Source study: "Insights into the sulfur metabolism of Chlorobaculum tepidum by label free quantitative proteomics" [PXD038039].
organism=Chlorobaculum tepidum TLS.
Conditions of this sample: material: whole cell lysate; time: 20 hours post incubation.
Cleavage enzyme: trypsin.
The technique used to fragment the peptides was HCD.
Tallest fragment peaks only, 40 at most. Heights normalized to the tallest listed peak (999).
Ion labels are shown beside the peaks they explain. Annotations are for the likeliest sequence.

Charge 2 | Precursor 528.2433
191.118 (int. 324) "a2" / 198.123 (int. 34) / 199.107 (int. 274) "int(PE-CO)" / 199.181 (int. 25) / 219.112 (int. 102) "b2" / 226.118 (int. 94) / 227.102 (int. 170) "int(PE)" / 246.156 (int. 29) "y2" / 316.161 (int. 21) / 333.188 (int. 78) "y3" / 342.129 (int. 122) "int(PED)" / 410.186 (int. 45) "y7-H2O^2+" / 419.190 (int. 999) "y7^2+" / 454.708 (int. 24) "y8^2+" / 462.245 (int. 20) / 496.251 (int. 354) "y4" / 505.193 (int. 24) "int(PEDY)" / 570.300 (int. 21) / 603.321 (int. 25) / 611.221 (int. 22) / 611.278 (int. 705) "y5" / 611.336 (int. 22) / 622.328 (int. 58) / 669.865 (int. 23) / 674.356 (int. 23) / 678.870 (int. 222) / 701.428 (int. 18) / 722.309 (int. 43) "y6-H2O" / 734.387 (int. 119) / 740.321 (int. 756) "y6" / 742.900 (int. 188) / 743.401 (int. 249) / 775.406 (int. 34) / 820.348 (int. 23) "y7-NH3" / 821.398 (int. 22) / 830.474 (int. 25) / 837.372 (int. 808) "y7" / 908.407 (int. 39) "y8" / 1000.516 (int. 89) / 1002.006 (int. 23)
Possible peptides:
1) FAPEDYSAR (secure)
PTMs: none; Monoisotopic mass: 1054.4720 Da; Error: +0.1 ppm; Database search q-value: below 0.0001; Source protein: SbsA Ig-like domain-containing protein (CT2013, Q8KAY5); Taxon: Chlorobaculum tepidum; Observed mass: 1054.472 Da; Residues whose order the peaks leave open: A8-R9